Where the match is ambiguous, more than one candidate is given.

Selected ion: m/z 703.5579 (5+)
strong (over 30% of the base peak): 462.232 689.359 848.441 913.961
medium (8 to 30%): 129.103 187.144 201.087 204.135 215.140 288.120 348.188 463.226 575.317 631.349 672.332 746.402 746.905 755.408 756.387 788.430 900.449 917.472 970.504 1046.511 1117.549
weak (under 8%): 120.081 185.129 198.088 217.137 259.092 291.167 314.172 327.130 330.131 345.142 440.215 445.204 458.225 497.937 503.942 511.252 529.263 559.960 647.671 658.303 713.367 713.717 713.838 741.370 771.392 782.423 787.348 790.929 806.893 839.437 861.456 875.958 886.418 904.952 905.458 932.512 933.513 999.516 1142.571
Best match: TIGTKPVAHIDQFTADMLGSAELAEEVNLNGSGK, probability 0.99
Molecular formula: C151H245N41O53S
Error: +2.1 ppm
Explained intensity: 78%
Bond coverage: 18 of 33
Organism: Homo sapiens
Measured neutral mass: 3512.753 Da
Stretches of unproven order: T1-I2, G3-Q12, F13-T14, G19-E22, G33-K34
Assignments: Imm-F 120.08; y1-H2O 129.10; internal-LA 185.13; a2 187.14; internal-AE 201.09; y2 204.14; b2 215.14; internal-EE 259.09; internal-TAD 288.12; y3 291.17; internal-AEL 314.17; internal-AEE 330.13; internal-GSAE 345.14; y4 348.19; y5-NH3 445.20; y5 462.23; b14³⁺ 503.94; y6 575.32; b12²⁺ 631.35; y7-NH3 672.33; y7 689.36; b14-H2O²⁺ 746.40; b14-H2O²⁺+i 746.91; b14²⁺ 755.41; y8 788.43; b15²⁺ 790.93; b16-H2O²⁺ 839.44; b16²⁺ 848.44; y9-NH3 900.45; b17-H2O²⁺ 904.95; b17-H2O²⁺+i 905.46; b17²⁺ 913.96; y9 917.47; b18²⁺ 970.50; y10 1046.51; y11 1117.55; b22²⁺ 1142.57

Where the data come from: The sample under study is from Homo sapiens. The proteins underwent trypsin digestion. Fragmentation by HCD.